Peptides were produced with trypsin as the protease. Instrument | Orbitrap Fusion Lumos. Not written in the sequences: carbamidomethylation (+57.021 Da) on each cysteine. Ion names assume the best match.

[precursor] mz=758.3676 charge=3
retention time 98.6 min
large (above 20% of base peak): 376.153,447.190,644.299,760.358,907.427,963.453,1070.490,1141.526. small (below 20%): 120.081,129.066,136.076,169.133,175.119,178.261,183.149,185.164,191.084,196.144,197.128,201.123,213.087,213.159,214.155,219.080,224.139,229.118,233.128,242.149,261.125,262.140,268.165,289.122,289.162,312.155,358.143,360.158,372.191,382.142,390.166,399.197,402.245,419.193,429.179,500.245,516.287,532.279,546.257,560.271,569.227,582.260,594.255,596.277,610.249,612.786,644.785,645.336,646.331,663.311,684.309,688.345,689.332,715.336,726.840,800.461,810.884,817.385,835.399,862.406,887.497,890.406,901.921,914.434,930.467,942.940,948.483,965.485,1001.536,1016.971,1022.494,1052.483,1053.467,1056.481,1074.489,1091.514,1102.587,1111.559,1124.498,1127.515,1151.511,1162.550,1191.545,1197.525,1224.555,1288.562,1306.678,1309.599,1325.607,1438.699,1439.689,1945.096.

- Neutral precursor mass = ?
  Applying (m/z − 1.00728) × 3 yields 2272.081 Da.

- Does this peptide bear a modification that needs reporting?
  No.

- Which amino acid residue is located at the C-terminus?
  K (lysine).

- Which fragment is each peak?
  447.190: internal GPYE
963.453: y9
644.299: y6
136.076: Y immonium
1162.550: y11
862.406: y8
715.336: y7
214.155: a2
120.081: F immonium
1325.607: y12
930.467: b8-H2O
1091.514: y10
817.385: b7-H2O
242.149: b2
1074.489: y10-NH3
914.434: y16++
835.399: b7
399.197: y3
390.166: internal PYE
546.257: y10++
942.940: y17++
948.483: b8
689.332: b6-NH3
688.345: b6-H2O
372.191: b3-NH3
663.311: y12++
500.245: y4
224.139: b2-H2O
262.140: y2
1438.699: y13
1111.559: b9

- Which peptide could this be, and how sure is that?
  QIFGPYEIYAQTFAGSTHDK
Estimated probability: 0.99
Lower-ranked matches: none

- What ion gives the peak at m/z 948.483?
  The peak at m/z 948.483 is assigned to b8, which represents the first 8 residues (QIFGPYEI), charge 1+.

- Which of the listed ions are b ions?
  b2, b7, b8 and b9.

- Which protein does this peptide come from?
  Serine/threonine-protein kinase KSP1 (KSP1, P38691), residues 978 to 997.